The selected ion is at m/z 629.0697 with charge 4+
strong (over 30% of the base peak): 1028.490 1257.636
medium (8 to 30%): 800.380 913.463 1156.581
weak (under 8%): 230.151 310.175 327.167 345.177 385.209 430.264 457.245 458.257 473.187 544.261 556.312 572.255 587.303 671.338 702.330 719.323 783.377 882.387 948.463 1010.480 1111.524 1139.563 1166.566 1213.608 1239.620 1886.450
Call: VTGSLETKYRW(kyn)TEYGLTFTEK
Reliability: 0.30
Measured neutral mass: 2512.250 Da
What each peak is: y16++ 1028.490, y14++ 913.463, b4+ 345.177, b5+ 458.257, a3+ 230.151, b6+ 587.303, a5+ 430.264, b4-H2O+ 327.167, y9++ 544.261

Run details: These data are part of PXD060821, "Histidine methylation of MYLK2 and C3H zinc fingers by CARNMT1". The study's record names Caenorhabditis elegans and Homo sapiens. Sample details: strain: Flp-In T-REx 293 (HEK293-derived). enzyme=trypsin. Acquisition was done on timsTOF Pro.